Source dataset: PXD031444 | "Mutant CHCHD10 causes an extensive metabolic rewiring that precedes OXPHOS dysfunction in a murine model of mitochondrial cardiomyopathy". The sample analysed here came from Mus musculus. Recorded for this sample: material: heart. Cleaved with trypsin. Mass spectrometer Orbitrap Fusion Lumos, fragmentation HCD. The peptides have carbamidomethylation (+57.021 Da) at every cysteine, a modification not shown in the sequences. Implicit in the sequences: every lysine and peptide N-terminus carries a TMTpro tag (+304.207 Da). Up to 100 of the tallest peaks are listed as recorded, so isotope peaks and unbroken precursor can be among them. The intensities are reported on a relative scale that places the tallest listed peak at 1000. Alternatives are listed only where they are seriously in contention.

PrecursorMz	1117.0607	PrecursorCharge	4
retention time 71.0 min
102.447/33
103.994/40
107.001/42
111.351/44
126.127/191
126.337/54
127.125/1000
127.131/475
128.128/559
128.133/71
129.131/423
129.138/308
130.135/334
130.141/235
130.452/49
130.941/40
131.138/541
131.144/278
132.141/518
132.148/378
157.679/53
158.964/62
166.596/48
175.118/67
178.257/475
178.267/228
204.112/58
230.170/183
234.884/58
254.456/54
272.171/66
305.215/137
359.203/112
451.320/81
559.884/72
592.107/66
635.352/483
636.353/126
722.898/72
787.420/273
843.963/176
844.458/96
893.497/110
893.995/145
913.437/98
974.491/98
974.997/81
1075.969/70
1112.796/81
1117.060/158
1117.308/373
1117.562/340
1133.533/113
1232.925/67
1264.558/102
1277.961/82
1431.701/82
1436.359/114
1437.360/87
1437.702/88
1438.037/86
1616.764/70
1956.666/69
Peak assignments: 175.118 -> y(1), 272.171 -> y(2), 359.203 -> y(3), 635.352 -> y(5), 913.437 -> y(7), 1133.533 -> y(9), 1264.558 -> y(10), 974.491 -> y(13)^2, 1277.961 -> y(26)^3, 722.898 -> b(8)^2, 787.420 -> b(9)^2, 843.963 -> b(10)^2, 893.497 -> b(11)^2, 1112.796 -> prec-NH3^4, 1117.060 -> prec^4, 305.215 -> whole tag, 126.127 -> reporter, 127.125 -> reporter, 127.131 -> reporter, 128.128 -> reporter, 128.133 -> reporter, 129.131 -> reporter, 129.138 -> reporter, 130.135 -> reporter, 130.141 -> reporter, 131.138 -> reporter, 131.144 -> reporter, 132.141 -> reporter, 132.148 -> reporter, 636.353 -> y(5) iso1, 844.458 -> b(10)^2 iso1, 893.995 -> b(11)^2 iso1, 974.997 -> y(13)^2 iso1, 1117.308 -> prec^4 iso1, 1117.562 -> prec^4 iso2
Candidate sequences:
1. EAEKYSGAELVWCQEEHKNMGYYDYISPR	90%
PTMs: only the fixed ones; Theoretical neutral mass: 4464.1976 Da; Precursor mass error: +3.6 ppm; Share of listed intensity explained: 78%; Bond coverage: 13 of 28; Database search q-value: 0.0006; Source protein: 2-oxoglutarate dehydrogenase-like, mitochondrial (Ogdhl, E9Q7L0); Residues: 949-977; Observed mass: 4464.214 Da